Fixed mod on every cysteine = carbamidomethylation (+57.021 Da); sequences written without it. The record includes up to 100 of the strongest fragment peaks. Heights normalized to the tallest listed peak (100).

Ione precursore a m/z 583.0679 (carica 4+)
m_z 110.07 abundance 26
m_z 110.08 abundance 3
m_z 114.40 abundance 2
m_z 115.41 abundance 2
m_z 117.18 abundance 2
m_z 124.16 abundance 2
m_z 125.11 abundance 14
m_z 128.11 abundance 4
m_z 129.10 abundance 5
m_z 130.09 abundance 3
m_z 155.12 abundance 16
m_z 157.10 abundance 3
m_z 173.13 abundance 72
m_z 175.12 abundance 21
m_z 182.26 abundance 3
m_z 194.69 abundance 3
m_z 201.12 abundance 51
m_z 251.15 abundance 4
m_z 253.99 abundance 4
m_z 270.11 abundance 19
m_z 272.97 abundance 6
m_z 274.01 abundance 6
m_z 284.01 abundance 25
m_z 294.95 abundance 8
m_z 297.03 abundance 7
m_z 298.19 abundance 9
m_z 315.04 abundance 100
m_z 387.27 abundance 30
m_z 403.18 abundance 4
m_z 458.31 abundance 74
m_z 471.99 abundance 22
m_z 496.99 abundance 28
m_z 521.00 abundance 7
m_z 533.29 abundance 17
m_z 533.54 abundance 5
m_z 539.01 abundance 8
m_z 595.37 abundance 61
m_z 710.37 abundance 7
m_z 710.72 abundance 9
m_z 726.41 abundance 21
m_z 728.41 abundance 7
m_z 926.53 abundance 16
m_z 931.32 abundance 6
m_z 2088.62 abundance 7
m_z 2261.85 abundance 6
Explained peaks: 175.12 y1, 387.27 y3, 458.31 y4, 595.37 y5, 298.19 y5^2, 726.41 y6, 926.53 y8, 710.37 y18^3, 201.12 b2, 173.13 a2, 270.11 internal PGD, 110.07 Imm-H
Candidate: LSPGDKLRMEYLSLMHAIVR
ID confidence: 90%
Matched intensity: 54%
Cleavages seen: 7 of 19
Protein: NCK-interacting protein with SH3 domain (NCKIPSD, Q9NZQ3)
Protein positions: 650-669
Species: Homo sapiens
Order not shown by the fragments: L1-S2, P3-L12, S13-L14, I18-V19

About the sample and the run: The sample derives from Homo sapiens. Fragmentation was carried out by HCD.